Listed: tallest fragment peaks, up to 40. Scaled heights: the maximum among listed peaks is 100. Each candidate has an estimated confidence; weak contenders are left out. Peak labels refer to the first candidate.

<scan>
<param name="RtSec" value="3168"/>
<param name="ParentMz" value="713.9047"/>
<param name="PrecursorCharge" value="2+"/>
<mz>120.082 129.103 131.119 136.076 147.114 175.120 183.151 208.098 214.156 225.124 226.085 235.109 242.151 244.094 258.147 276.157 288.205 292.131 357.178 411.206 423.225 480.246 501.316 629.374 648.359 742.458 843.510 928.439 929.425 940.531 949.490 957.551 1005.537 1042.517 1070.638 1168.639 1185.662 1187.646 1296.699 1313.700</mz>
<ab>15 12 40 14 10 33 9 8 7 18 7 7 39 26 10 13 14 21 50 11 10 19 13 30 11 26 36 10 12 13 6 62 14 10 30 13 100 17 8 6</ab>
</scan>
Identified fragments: 175.120 is y_1+, 288.205 is y_2+, 501.316 is y_4+, 629.374 is y_5+, 742.458 is y_6+, 843.510 is y_7+, 957.551 is y_8+, 1070.638 is y_9+, 1185.662 is y_10+, 242.151 is b_2+, 357.178 is b_3+, 940.531 is y_8-NH3+, 1168.639 is y_10-NH3+, 1296.699 is y_11-NH3+, 648.359 is y_11-H2O++, 225.124 is b_2-NH3+, 214.156 is a_2+, 244.094 is internal QD
Likeliest peptide: IQDLNTLQNVLR
Certainty: 99%
Mods: none
Molecular formula: C61H107N19O20
Calculated mass: 1425.7940 Da
Precursor mass error: +0.6 ppm
Explained intensity: 65%
Cleavages seen: 9 of 11
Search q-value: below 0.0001
Residues the ladder does not order: I1-Q2, N9-V10

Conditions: Proteins were digested with trypsin. Fragmentation technique: HCD.